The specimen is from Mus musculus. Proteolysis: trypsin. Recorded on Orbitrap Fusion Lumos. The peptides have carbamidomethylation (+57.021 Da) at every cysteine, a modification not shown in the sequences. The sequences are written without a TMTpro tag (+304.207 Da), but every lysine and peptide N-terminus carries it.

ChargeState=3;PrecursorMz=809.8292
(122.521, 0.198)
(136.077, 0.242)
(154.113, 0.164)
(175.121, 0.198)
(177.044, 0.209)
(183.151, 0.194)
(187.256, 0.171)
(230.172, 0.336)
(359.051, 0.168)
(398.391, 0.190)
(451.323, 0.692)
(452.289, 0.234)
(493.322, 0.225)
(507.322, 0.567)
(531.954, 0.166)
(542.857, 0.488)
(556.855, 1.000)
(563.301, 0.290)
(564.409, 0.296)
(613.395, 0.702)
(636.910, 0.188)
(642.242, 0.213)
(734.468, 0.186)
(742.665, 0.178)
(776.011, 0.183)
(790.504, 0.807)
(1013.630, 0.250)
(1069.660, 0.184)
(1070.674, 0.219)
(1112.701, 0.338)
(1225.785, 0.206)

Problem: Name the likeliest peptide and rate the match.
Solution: FKEVIPISDPELK, confident, 99%

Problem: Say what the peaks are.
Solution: 451.323 -> y1 | 452.289 -> b1 | 507.322 -> b3++ | 556.855 -> b4++ | 564.409 -> y2 | 613.395 -> b5++ | 790.504 -> y4 | 1013.630 -> b3 | 1112.701 -> b4 | 1225.785 -> b5